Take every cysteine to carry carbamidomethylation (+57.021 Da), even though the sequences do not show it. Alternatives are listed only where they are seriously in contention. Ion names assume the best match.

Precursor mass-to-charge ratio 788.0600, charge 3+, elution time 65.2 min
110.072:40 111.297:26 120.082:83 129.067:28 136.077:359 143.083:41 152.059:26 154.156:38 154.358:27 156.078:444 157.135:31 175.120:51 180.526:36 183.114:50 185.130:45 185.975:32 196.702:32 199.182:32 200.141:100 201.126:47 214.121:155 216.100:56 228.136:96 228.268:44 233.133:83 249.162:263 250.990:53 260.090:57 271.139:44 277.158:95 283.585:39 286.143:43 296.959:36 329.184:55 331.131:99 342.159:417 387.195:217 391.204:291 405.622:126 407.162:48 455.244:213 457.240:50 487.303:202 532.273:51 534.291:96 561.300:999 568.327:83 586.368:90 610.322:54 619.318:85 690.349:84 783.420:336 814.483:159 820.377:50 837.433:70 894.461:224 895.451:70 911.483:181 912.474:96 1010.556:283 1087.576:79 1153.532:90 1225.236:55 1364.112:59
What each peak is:
mz,ion
156.078,y(1)+ +H
342.159,y(2)+ +W
455.244,y(3)+ +L
568.327,y(4)+ +L
783.420,y(6)+ +SQ
911.483,y(7)+ +Q
1010.556,y(8)+ +V
277.158,b(2)+ +YL
391.204,b(3)+ +N
619.318,b(5)+ +ID
690.349,b(6)+ +A
837.433,b(7)+ +F
1153.532,b(11)+
894.461,y(7)-NH3+
561.300,y(9)-NH3++
820.377,b(7)-NH3+
249.162,a(2)+
129.067,int GA
200.141,int LN-CO
216.100,int QS
228.136,int LN
260.090,int GSD
329.184,int SQL
407.162,int FGSD
110.072,H immonium
120.082,F immonium
136.077,Y immonium
Peptide: YLNIDAFGSDGAQVQSQLLWH 0.99
Elemental formula: C107H156N28O33
Calculated mass: 2361.1390 Da
Matched intensity: 67%
Protein's organism: Homo sapiens
Observed mass: 2361.158 Da
Order taken from the database: Y1-L2, I4-D5, G8-G11, A12-Q13, S16-Q17

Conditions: Sample origin: Homo sapiens. Ions fragmented via HCD.